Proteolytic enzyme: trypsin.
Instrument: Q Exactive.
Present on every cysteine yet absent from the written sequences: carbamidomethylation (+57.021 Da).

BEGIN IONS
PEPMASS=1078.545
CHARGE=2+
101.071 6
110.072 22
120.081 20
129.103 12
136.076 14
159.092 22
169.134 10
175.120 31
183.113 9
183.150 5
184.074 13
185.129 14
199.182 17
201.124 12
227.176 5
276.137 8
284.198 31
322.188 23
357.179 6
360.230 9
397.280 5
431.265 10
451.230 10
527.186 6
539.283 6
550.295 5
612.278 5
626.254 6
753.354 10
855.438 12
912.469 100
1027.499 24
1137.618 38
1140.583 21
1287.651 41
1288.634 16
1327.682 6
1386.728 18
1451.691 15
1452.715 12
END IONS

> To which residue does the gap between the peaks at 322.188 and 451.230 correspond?
A difference of 129.042 is observed; it matches glutamate (E), residue mass 129.043.

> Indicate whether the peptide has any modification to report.
Negative.

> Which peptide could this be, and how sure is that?
1. LLGADNWVFLDGPAHVEFR (99%)

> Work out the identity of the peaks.
y1 at 175.120 | y2 at 322.188 | y3 at 451.230 | y4 at 550.295 | y8 at 912.469 | y9 at 1027.499 | y10 at 1140.583 | y11 at 1287.651 | y12 at 1386.728 | b2 at 227.176 | b3 at 284.198 | b7-NH3 at 753.354 | b14-NH3 at 1452.715 | a2 at 199.182 | LGAD internal at 357.179 | VFL internal at 360.230 | Imm-H at 110.072 | Imm-F at 120.081 | Imm-W at 159.092

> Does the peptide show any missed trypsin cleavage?
Zero missed sites.

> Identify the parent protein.
sterol 22-desaturase (NCU05278, Q7S8K7), residues 137 to 155.

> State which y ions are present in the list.
y1, y2, y3, y4, y8, y9, y10, y11 and y12.

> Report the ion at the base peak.
The peak at m/z 912.469 is the ion y8, which here means the last 8 residues (GPAHVEFR), charge 1+.